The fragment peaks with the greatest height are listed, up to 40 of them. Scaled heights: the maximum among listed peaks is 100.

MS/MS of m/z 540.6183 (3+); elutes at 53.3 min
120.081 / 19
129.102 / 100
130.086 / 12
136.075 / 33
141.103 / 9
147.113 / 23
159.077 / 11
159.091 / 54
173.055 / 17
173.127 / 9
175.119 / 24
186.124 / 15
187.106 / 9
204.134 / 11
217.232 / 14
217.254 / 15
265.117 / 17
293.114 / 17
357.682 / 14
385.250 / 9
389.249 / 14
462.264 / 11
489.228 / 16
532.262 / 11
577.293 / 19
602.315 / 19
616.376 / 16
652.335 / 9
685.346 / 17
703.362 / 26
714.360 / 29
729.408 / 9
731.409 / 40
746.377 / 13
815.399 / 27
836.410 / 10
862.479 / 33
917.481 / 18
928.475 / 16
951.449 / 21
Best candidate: KSASDLTWDNLK[Carbamidomethyl]GK, highly likely
Monoisotopic mass: 1618.8315 Da | Share of listed intensity explained: 50% | Bond coverage: 9 of 13 | From protein: Serotransferrin (TF, P02787) | Location: 453-466 | Observed mass: 1618.833 Da | Order taken from the database: S2-D5, N10-L11
Fragment annotation: 147.113 -> y1, 204.134 -> y2, 389.249 -> y3, 616.376 -> y5, 731.409 -> y6, 917.481 -> y7, 746.377 -> y13(2+), 489.228 -> b5, 602.315 -> b6, 703.362 -> b7, 129.102 -> y1-H2O, 130.086 -> y1-NH3, 186.124 -> y2-H2O, 187.106 -> y2-NH3, 685.346 -> b7-H2O, 159.091 -> imm(W)

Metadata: Sample: Homo sapiens. The sample: material: wound fluid; clinical group: fingertip amputation wound; treatment: silicone finger cap. Digest: trypsin. Analysis was carried out on Q Exactive HF.